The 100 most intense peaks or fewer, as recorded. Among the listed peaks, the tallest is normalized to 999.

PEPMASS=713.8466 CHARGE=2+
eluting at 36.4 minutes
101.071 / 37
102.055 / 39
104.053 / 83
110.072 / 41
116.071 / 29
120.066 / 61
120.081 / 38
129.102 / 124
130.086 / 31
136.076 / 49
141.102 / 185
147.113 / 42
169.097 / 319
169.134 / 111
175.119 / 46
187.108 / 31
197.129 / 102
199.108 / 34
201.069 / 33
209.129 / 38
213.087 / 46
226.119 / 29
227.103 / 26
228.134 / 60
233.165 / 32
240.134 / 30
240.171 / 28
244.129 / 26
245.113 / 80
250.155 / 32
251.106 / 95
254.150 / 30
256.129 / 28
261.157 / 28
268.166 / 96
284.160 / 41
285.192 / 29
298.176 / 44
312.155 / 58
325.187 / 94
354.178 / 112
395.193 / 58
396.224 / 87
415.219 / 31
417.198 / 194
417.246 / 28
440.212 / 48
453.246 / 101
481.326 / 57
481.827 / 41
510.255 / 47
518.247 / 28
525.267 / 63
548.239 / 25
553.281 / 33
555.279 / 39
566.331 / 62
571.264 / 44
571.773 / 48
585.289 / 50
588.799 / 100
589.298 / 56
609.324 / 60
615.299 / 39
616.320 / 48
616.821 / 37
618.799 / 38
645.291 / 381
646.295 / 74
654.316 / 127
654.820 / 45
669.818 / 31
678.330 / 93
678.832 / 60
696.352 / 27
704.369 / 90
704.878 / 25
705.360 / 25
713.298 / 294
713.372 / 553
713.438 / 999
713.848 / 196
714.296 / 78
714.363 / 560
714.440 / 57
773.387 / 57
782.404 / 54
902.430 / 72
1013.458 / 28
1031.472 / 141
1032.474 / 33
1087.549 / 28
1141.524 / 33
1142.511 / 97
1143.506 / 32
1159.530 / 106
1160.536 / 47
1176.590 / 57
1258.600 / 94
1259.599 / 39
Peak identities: 120.066: y1, 251.106: y2, 548.239: y5, 645.291: y6, 773.387: y7, 902.430: y8, 1031.472: y9, 1159.530: y10, 1258.600: y11, 678.330: y12 2+, 169.097: b2, 268.166: b3, 396.224: b4, 525.267: b5, 782.404: b7, 1176.590: b11, 588.799: b11 2+, 102.055: y1-H2O, 1013.458: y9-H2O, 1141.524: y10-H2O, 1142.511: y10-NH3, 571.264: y10-H2O 2+, 669.818: y12-NH3 2+, 250.155: b3-H2O, 141.102: a2, 240.171: a3, 713.848: parent 2+, 169.134: PV-CO internal, 197.129: PV internal, 228.134: VQ internal, 325.187: PVQ internal, 395.193: PPAE internal, 101.071: imm. Q, 104.053: imm. M, 589.298: b11 2+ 13C, 646.295: y6 13C, 678.832: y12 2+ 13C, 1032.474: y9 13C, 1143.506: y10-NH3 13C, 1160.536: y10 13C, 1259.599: y11 13C
Proposed peptide: APVQEEKPPAEMT - probable, 90% or APVQEEKPPEAMT - unlikely, 5%
These differ by one swap of neighbours.
Theoretical neutral mass: 1425.6810 Da | Share of listed intensity explained: 41% | Backbone bonds with an ion: 10 of 12 | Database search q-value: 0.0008 | Protein: Troponin T (mup-2, Q27371) | Location: 49-61 | Protein's organism: Caenorhabditis elegans | Precursor neutral mass: 1425.679 Da | Cleavage: one end was not made by the enzyme | Order taken from the database: P9-E11

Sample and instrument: The sample derives from Caenorhabditis elegans. Sample conditions: material: whole worms; genotype: wild type; time: day 5 of adulthood; extract: diGly (K-ε-GG) peptide enrichment; treatment: vector RNAi (control). Proteolysis: trypsin. The measurements used Q Exactive HF as the mass spectrometer and HCD for fragmentation.